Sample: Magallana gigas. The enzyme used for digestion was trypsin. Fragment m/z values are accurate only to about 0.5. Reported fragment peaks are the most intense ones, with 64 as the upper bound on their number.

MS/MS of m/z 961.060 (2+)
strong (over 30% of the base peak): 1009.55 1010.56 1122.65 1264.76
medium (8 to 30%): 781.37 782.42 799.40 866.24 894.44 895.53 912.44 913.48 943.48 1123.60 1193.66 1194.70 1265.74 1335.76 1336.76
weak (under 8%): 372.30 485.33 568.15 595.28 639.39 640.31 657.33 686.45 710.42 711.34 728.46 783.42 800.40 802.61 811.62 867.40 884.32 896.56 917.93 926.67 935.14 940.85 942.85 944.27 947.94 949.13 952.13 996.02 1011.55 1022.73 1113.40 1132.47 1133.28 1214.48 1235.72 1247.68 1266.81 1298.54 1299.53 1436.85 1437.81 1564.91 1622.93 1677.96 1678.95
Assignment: IWGQTAAAIPILSEIIPK
ID confidence: secure
PTMs: none | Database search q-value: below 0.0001 | Residues the ladder does not order: I1-W2, G3-Q4, P10-L12, S13-I16, P17-K18
Peak assignments: 686.45: y6+ | 1009.55: y9+ | 1122.65: y10+ | 1193.66: y11+ | 1264.76: y12+ | 1335.76: y13+ | 1436.85: y14+ | 811.62: y16++ | 485.33: b4+ | 657.33: b6+ | 728.46: b7+ | 1235.72: b12+ | 1677.96: b16+ | 1247.68: y12-NH3+ | 568.15: b5-H2O+ | 639.39: b6-H2O+ | 640.31: b6-NH3+ | 781.37: b8-H2O+ | 894.44: b9-H2O+ | 799.40: b8+ or y7+ | 912.44: b9+ or y8+ | 952.13: precursor-H2O++ | 1010.56: y9+ iso1 | 1123.60: y10+ iso1 | 1194.70: y11+ iso1 | 1265.74: y12+ iso1 | 1336.76: y13+ iso1 | 1437.81: y14+ iso1 | 1678.95: b16+ iso1